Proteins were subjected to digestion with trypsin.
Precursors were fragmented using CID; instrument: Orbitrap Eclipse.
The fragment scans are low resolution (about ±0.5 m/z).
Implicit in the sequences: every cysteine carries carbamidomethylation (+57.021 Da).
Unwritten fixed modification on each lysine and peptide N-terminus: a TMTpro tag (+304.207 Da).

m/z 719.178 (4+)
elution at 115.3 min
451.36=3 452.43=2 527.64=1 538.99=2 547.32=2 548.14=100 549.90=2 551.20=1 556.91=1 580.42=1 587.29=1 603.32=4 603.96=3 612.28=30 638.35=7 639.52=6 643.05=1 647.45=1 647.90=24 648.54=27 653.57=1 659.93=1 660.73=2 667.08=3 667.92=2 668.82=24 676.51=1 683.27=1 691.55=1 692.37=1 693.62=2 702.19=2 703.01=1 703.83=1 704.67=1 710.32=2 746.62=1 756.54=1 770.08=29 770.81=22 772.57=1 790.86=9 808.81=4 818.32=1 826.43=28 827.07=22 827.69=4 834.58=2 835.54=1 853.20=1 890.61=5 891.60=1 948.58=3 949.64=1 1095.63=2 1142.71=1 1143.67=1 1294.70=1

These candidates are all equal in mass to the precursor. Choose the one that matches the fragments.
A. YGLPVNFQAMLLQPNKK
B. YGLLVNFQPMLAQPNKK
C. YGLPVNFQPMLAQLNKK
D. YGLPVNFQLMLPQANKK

The peptide is YGLPVNFQAMLLQPNKK (A).

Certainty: 0.99
Ions assigned: 451.36 [y1], 548.14 [y4^2+], 603.32 [b8-H2O^2+], 612.28 [b8^2+], 638.35 [b3], 647.90 [b9^2+], 668.82 [y6^2+], 770.08 [b11^2+], 790.86 [y8^2+], 826.43 [b12^2+ or y9^2+], 834.58 [b5], 835.54 [b5 M+1], 948.58 [b6], 949.64 [b6 M+1]